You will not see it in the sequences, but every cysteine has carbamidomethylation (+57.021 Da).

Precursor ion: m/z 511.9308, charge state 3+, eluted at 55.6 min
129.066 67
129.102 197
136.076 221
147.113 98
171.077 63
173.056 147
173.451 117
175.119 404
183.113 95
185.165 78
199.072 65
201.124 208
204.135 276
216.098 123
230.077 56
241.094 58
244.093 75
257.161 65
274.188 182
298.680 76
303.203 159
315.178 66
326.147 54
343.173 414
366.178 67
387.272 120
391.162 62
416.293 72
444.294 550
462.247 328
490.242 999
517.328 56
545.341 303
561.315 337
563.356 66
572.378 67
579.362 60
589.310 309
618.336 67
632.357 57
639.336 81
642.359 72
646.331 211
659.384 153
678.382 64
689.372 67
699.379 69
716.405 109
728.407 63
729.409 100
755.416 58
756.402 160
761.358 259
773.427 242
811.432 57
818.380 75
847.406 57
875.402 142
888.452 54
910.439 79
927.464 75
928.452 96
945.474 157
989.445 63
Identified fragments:
173.06  int. GD
175.12  y1
216.10  int. NT
230.08  int. GDG
257.16  y2-NH3
274.19  y2
315.18  a3
326.15  b3-NH3
343.17  b3
387.27  y3
444.29  y4
462.25  a4
490.24  b4
545.34  y5
561.32  a5
589.31  b5
618.34  a6
642.36  y6-NH3
646.33  b6
659.38  y6
699.38  y7-NH3
716.41  y7
755.42  y8-H2O
756.40  y8-NH3
761.36  b7
773.43  y8
818.38  b8
847.41  a9
875.40  b9
888.45  y9
927.46  y10-H2O
928.45  y10-NH3
945.47  y10
989.45  b10
Call: RGEFVGDGGNTGLVR
Confidence in the match: 99%
Chemical formula: C64H104N22O22
Monoisotopic mass: 1532.7696 Da
Matched intensity: 70%
Backbone bonds with an ion: 12 of 14
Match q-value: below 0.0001
Source protein: Autotransporter beta-domain protein (HMPREF0397_0488, D5RBA3)
Species: Fusobacterium nucleatum

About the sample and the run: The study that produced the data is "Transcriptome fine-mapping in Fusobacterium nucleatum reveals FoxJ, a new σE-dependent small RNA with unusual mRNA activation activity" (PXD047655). The sample originates from Fusobacterium nucleatum subsp. nucleatum ATCC 23726. Experimental condition: strain: ATCC 23726; material: cells; genome: NZ_CP028109.1. The protease used was trypsin. Instrument used: Orbitrap Fusion. Fragmentation used: HCD.